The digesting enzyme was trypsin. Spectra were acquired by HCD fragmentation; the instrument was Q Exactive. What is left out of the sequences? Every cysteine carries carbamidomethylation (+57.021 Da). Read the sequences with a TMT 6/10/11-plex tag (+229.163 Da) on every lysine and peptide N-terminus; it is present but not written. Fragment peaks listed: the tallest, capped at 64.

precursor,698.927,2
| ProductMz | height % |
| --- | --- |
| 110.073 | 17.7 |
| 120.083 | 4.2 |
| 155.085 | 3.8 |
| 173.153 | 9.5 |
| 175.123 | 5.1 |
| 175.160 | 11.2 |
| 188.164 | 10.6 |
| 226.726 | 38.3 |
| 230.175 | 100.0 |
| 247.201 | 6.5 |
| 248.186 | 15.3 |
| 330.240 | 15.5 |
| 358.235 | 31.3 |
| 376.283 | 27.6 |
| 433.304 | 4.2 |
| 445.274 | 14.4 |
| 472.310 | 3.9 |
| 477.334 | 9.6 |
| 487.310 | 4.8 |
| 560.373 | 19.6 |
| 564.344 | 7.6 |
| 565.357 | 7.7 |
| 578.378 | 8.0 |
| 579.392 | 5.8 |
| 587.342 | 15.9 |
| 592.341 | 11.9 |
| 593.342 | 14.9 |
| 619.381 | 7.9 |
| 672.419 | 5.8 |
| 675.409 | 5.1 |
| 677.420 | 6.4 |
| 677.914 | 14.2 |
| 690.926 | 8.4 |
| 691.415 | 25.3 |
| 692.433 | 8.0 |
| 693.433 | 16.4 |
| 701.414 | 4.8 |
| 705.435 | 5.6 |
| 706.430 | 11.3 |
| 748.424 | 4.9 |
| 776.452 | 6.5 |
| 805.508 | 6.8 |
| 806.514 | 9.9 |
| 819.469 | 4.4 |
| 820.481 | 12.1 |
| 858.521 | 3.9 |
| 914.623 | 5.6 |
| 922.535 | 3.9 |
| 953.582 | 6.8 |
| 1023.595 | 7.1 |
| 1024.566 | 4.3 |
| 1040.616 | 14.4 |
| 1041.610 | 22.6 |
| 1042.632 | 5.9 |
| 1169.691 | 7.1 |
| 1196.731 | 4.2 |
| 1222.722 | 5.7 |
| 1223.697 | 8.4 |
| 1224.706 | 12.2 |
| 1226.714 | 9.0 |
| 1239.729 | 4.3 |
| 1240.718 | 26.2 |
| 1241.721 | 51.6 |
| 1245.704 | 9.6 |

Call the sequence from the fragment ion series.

The 2+ precursor ion, m/z 698.927, has neutral mass 1395.839 Da.

The y-ion series, read from the C-terminus, with a start of 19.018 (water plus a proton):
y1 376.283: +357.265 = K(+229.16)
y2 477.334: +101.051 = T
y3 578.378: +101.044 = T
y4 692.433: +114.055 = N
y5 805.508: +113.075 = L/I
Step from the last y ion to MH+: 591.34 = a stretch that the mass alone does not identify

b series (read from the N-terminus; start 1.007, a proton):
b1 358.235: +357.228 = Q with the terminal +229.16
b2 445.274: +87.039 = S
b3 592.341: +147.067 = F
b4 705.435: +113.094 = L/I
b5 819.469: +114.034 = N
Last b ion to MH+ minus water: 559.37 = a stretch that the mass alone does not identify

Peptide matched to the spectrum: QSFLNTTK, computed mass 1395.813 Da. The ladders do not distinguish L from I.

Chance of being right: 0.99
Fragment matches: {"230.175": "whole tag", "358.235": "b1", "376.283": "y1", "560.373": "y3-H2O", "330.240": "a1", "445.274": "b2", "592.341": "b3", "477.334": "y2", "578.378": "y3", "692.433": "y4", "564.344": "a3", "805.508": "y5", "579.392": "y3 13C", "705.435": "b4", "675.409": "y4-NH3", "819.469": "b5", "120.083": "immonium F"}